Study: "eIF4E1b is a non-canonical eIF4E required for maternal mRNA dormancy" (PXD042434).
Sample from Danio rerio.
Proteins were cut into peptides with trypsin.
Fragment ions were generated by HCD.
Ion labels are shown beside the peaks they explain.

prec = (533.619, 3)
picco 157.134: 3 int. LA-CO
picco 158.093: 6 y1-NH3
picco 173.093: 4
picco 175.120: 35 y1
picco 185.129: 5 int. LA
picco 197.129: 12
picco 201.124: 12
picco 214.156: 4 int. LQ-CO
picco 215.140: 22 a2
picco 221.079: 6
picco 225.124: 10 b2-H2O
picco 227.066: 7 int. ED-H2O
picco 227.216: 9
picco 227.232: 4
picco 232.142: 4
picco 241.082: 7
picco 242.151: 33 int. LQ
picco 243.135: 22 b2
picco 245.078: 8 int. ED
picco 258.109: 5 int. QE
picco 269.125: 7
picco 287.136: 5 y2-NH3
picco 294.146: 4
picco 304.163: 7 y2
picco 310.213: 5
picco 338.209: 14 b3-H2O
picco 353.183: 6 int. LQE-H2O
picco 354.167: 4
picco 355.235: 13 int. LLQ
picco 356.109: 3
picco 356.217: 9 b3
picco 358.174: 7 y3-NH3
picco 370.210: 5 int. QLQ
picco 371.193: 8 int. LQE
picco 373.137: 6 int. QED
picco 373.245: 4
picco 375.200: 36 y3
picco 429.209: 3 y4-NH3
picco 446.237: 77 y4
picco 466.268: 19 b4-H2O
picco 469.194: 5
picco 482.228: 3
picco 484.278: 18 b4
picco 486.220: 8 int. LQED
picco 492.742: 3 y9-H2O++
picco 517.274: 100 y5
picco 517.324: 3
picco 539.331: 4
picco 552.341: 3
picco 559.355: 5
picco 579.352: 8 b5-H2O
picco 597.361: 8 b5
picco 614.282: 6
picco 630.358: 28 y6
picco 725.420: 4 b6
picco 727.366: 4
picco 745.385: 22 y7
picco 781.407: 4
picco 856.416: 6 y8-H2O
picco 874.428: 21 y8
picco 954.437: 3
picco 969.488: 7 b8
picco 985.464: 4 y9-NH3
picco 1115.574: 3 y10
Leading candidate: ELLQLQEDLAAAER
Confidence in the match: 99%
PTMs: none | Molecular formula: C68H115N19O25 | Explained intensity: 83% | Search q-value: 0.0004 | Source protein: Myosin-11a isoform X1 (myh11a, A0A8M9QFE6) | Residues: 1695-1708 | Organism: Danio rerio | Specificity: one end was not made by the enzyme | Order taken from the database: E1-L2